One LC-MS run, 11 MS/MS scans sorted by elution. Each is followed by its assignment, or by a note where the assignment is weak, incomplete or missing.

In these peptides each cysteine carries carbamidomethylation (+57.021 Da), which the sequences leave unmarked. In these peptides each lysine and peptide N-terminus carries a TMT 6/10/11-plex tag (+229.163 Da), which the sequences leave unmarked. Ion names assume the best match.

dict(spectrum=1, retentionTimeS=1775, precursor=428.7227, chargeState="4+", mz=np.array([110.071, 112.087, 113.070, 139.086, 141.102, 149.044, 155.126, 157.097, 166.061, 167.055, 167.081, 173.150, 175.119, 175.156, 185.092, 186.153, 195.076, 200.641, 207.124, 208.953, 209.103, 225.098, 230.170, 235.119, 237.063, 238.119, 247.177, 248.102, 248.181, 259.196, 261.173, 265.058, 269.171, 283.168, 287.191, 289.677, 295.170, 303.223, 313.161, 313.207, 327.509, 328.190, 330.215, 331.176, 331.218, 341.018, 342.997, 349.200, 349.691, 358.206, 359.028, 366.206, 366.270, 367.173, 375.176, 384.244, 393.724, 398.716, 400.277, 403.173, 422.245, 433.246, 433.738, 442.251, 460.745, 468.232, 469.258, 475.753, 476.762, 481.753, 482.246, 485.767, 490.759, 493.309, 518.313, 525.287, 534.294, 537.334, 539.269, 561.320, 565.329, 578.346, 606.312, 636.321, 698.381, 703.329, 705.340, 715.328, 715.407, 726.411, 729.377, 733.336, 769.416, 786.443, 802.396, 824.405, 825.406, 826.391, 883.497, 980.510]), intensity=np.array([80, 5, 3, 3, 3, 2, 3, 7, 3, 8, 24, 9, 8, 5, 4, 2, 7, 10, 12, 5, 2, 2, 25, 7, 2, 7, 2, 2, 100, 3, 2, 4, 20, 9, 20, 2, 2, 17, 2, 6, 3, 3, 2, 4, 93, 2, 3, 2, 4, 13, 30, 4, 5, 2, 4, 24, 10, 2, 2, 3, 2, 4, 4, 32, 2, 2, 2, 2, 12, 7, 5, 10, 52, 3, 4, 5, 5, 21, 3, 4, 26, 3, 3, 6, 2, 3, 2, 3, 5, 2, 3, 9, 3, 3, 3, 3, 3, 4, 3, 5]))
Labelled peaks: none
Top candidate: no reliable match

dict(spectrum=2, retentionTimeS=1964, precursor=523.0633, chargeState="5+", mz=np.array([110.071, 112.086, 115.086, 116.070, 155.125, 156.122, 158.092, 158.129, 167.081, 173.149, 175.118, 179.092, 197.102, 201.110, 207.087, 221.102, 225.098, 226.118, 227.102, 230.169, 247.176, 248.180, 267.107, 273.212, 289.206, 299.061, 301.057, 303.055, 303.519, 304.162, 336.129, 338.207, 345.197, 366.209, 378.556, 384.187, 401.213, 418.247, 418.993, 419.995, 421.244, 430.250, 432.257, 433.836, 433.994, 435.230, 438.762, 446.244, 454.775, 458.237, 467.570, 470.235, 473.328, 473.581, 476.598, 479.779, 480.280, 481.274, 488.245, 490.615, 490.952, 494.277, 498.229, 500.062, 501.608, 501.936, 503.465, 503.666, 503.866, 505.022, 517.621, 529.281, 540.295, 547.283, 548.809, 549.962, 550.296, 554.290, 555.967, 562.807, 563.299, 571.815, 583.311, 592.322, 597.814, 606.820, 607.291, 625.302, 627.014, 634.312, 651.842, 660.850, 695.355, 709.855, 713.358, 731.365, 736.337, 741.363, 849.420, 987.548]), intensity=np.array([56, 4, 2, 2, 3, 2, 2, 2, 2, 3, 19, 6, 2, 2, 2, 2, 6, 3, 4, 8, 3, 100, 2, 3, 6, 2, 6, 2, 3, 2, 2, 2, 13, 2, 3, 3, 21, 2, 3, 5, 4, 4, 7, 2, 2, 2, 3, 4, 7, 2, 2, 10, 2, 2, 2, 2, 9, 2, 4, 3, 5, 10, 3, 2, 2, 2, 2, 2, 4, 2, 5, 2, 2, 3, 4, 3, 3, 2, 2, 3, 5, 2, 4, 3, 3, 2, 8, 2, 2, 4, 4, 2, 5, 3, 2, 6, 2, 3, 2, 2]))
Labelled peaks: none
Top candidate: no confident match

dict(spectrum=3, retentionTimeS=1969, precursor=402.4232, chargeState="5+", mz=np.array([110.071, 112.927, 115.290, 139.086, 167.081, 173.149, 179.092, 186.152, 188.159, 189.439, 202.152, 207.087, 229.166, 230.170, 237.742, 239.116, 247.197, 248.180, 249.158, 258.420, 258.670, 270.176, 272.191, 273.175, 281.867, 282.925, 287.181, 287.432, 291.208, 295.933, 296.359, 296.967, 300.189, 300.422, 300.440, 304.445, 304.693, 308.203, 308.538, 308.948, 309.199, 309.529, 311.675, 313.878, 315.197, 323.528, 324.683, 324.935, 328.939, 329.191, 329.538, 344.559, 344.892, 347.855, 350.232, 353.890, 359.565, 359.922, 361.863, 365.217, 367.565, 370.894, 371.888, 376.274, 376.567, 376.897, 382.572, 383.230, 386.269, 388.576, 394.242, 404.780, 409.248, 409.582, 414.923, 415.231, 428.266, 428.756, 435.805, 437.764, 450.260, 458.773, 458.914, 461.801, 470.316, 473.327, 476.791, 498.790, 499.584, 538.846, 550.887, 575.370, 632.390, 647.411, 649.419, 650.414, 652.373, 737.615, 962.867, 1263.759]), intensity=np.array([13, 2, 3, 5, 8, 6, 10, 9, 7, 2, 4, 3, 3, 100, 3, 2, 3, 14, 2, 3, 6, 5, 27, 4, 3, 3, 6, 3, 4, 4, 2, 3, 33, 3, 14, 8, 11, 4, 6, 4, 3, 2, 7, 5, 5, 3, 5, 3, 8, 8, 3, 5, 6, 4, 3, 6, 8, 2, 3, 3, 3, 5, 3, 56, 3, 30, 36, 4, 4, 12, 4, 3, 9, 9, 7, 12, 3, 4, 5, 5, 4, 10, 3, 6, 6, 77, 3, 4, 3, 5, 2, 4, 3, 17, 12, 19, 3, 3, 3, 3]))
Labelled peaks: none
Top candidate: unknown

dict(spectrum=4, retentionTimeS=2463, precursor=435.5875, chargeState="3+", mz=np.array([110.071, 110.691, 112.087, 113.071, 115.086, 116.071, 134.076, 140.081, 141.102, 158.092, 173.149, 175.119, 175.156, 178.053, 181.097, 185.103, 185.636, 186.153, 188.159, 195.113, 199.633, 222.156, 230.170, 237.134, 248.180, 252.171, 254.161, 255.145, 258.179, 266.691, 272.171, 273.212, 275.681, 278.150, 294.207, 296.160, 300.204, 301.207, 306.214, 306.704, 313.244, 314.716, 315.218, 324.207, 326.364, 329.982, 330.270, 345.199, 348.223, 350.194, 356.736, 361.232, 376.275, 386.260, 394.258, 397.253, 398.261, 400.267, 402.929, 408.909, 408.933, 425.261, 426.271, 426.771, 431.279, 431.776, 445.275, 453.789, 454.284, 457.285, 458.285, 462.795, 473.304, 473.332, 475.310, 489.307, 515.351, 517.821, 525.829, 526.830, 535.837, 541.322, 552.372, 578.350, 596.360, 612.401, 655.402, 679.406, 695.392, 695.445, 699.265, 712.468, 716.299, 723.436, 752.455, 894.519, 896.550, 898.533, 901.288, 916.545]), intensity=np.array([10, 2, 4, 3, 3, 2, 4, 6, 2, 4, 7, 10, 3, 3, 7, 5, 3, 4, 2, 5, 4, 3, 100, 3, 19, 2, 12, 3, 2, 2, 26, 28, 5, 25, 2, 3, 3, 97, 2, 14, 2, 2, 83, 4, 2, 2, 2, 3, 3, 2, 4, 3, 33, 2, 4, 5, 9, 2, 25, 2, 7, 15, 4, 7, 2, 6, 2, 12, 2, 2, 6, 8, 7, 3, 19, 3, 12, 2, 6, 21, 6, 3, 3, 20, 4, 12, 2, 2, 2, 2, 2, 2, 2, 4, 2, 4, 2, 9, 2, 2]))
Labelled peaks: {"immonium R-NH3": 112.09, "internal PP": 195.11, "whole tag": 230.17, "internal PR": 254.16, "y2-NH3 2+": 258.18, "y2 2+": 266.69, "a1": 273.21, "b1": 301.21, "y3-NH3 2+": 306.70, "y3 2+": 315.22, "y4-H3PO4 2+": 356.74, "y1": 376.28, "b2": 398.26, "precursor-H3PO4 3+": 402.93, "y6-H3PO4 2+": 453.79, "y2-NH3": 515.35, "b4-H3PO4": 578.35, "y3-NH3": 612.40, "y4-H3PO4": 712.47}
Top candidate: APPT[+79.9663]PRK, probability 90%
Precursor mass error: -1.0 ppm; Bonds covered: 5 of 6; Protein match: PHD finger protein 10 (PHF10, Q8WUB8)

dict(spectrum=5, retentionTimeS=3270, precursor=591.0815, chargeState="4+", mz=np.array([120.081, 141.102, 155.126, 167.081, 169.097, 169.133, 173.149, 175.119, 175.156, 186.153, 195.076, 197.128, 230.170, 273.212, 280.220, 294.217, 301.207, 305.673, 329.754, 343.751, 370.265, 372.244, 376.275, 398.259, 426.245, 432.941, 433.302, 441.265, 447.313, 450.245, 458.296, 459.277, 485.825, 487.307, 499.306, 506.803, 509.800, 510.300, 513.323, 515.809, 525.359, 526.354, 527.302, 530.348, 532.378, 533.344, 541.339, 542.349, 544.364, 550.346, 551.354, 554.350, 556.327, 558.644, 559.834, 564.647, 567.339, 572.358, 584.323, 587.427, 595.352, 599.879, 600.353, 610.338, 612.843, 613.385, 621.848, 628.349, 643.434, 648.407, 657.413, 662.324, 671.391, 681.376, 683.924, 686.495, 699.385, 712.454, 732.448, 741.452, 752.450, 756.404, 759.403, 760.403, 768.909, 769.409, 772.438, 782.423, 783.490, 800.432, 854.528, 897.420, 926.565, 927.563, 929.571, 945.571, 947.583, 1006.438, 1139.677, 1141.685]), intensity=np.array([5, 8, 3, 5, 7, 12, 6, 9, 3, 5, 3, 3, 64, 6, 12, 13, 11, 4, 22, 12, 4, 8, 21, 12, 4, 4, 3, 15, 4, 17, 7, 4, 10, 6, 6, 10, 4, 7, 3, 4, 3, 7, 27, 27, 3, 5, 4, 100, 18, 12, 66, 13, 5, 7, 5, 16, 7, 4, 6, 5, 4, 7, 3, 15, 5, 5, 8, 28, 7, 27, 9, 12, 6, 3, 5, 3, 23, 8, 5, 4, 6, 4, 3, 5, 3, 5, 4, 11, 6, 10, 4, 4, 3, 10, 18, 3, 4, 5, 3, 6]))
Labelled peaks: none
Top candidate: no confident match

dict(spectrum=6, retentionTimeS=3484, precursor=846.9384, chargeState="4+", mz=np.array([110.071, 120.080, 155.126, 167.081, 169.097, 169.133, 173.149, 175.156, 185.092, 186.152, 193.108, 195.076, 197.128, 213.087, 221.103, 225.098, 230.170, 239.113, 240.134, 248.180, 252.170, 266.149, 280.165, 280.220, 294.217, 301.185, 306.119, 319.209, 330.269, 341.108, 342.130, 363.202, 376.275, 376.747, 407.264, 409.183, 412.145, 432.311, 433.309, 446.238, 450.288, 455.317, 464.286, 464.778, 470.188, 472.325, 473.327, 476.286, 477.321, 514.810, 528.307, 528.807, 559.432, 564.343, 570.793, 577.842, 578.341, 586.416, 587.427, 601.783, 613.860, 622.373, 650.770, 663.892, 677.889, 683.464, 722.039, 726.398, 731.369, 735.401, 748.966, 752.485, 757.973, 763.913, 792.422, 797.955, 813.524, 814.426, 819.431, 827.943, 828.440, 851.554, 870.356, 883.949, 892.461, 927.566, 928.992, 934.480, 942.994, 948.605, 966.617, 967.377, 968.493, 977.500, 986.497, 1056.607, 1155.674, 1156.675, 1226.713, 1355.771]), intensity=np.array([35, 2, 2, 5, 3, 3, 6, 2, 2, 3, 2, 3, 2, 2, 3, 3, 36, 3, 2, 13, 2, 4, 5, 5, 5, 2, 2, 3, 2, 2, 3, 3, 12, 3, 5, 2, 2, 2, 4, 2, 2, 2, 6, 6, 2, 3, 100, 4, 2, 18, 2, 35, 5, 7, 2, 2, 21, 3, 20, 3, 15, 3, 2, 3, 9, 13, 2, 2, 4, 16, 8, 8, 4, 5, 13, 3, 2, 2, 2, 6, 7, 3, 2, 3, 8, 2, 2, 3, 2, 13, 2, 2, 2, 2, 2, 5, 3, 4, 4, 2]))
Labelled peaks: none
Top candidate: none found

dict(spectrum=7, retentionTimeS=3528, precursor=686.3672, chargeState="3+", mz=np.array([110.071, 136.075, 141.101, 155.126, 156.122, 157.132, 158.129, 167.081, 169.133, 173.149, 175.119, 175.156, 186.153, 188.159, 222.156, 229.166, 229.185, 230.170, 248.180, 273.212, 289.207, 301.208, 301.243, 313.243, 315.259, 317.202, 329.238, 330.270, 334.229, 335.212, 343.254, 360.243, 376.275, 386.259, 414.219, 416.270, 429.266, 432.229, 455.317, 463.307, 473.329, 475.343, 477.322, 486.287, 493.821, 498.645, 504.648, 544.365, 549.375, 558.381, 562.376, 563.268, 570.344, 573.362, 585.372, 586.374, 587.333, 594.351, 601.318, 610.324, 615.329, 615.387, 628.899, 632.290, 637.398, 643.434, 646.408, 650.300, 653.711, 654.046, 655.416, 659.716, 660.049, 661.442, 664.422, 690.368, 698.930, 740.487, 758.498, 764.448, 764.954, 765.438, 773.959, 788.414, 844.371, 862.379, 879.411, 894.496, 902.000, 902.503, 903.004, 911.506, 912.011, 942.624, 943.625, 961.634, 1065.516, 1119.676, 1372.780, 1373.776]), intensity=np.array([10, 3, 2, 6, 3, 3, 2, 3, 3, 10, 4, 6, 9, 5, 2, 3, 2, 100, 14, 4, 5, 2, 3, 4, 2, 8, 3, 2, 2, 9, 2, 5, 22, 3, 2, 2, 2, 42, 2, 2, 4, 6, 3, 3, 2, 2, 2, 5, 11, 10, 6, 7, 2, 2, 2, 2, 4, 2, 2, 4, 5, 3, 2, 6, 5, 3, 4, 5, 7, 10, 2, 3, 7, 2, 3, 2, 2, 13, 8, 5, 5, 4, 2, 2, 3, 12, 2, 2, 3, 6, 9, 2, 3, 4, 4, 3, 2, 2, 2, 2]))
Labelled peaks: none
Top candidate: no confident match

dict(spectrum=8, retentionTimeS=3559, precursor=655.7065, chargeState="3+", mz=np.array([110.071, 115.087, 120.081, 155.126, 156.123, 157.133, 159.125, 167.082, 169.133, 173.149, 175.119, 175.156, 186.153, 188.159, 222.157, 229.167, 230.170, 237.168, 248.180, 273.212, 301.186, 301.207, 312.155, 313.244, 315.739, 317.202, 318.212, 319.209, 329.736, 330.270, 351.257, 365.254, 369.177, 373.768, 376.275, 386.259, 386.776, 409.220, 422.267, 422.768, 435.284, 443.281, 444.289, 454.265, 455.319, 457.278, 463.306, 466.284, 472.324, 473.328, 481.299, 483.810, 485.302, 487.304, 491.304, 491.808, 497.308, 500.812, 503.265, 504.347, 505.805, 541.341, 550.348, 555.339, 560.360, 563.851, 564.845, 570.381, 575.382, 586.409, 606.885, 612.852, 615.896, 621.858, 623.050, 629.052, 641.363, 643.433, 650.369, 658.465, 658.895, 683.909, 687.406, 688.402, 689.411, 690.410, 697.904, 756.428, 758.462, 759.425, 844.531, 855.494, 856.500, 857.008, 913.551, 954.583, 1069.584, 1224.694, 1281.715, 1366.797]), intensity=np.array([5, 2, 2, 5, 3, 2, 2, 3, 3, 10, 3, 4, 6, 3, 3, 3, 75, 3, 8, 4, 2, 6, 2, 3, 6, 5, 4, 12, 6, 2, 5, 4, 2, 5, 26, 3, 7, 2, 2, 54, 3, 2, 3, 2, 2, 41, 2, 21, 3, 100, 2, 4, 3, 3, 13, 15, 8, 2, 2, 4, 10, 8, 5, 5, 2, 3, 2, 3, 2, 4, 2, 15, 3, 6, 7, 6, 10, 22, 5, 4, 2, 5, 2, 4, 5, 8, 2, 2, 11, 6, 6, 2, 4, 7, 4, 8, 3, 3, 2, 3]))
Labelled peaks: none
Top candidate: no reliable match

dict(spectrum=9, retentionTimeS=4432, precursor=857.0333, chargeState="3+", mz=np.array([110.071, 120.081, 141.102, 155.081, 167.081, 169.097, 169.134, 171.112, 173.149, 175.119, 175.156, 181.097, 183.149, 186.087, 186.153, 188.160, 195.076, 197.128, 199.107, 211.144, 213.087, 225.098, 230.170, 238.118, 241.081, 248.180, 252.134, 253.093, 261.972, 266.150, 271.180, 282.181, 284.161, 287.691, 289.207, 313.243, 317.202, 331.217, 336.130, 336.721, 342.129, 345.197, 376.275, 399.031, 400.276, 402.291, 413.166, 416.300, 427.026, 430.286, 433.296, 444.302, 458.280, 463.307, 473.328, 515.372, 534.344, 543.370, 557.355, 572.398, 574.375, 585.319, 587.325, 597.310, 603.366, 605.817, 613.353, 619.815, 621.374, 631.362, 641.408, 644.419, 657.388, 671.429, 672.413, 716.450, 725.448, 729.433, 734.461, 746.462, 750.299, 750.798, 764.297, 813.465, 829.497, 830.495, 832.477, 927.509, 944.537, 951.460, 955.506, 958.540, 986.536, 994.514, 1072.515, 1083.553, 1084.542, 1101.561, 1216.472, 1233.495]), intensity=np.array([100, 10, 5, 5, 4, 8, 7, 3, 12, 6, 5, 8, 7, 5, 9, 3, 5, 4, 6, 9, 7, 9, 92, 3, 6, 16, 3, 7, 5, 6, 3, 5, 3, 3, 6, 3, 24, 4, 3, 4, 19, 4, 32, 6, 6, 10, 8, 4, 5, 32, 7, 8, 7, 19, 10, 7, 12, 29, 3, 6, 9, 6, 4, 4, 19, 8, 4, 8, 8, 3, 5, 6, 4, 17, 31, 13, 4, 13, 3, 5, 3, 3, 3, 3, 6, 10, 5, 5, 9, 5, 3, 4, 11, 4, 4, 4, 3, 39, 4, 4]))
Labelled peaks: none
Top candidate: no confident match

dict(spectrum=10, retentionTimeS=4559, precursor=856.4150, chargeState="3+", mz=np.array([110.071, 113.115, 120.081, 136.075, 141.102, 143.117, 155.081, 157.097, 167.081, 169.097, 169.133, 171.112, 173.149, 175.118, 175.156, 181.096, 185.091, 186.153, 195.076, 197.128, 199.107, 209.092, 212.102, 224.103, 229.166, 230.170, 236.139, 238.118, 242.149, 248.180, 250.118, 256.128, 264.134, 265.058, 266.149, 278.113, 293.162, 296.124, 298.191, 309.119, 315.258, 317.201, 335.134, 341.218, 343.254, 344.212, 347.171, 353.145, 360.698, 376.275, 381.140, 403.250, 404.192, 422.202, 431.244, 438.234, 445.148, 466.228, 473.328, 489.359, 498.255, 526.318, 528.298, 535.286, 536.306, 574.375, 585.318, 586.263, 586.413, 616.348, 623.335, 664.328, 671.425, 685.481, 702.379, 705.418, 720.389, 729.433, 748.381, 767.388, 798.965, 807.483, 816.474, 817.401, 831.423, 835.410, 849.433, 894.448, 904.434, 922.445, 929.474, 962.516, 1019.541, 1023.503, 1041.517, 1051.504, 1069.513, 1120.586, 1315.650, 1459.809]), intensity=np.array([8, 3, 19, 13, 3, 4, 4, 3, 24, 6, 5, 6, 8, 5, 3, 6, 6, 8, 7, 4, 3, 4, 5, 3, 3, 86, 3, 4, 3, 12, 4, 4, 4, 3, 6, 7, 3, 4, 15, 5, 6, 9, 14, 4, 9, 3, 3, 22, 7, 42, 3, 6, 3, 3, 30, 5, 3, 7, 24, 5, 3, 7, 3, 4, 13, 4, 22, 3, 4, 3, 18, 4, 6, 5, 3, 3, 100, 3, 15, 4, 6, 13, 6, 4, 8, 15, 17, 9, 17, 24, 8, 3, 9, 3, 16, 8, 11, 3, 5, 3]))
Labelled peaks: none
Top candidate: none found

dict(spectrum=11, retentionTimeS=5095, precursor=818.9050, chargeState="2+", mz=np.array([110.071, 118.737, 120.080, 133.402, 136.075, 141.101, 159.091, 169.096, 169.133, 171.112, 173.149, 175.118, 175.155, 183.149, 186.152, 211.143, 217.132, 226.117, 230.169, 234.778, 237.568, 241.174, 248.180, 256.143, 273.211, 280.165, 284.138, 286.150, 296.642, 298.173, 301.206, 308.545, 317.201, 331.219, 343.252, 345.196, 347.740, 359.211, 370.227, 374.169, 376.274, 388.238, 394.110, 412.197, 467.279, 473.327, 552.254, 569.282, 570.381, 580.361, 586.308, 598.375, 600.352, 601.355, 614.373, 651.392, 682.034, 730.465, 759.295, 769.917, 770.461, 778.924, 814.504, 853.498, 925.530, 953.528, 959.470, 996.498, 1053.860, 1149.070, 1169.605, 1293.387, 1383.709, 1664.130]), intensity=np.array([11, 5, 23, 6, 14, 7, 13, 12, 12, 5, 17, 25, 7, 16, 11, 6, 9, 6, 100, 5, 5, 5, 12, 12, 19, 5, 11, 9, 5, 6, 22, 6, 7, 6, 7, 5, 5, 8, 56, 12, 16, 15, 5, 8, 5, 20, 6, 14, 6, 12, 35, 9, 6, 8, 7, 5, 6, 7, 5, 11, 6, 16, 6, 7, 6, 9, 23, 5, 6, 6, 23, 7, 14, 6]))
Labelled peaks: {"immonium F": 120.08, "immonium W": 159.09, "y1": 175.12, "whole tag": 230.17, "a1": 273.21, "y2-NH3": 286.15, "b1": 301.21, "b2-H3PO4": 370.23, "internal PFE": 374.17, "internal PWQ": 412.20, "b3-H3PO4": 467.28, "y4-NH3": 569.28, "b4-H3PO4": 580.36, "y4": 586.31, "precursor-H3PO4 2+": 769.92, "b7-H3PO4": 953.53, "y7": 959.47, "y9": 1169.61}
Top candidate: AS[+79.9663]PLPFEPWQR, probability 85% or another sequence or form, probability 15%
Precursor mass error: -3.6 ppm; Bonds covered: 5 of 10; Protein match: Protein FAM117A (FAM117A, Q9C073)

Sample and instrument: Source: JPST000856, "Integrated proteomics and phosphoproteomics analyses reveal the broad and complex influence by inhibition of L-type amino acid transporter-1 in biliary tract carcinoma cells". The sample derives from Homo sapiens. Sample conditions: strain: HuCCT1; material: biliary tract cancer cells; extract: IMAC phosphopeptide enrichment. Peptides were produced with trypsin as the protease. Which instrument? Q Exactive.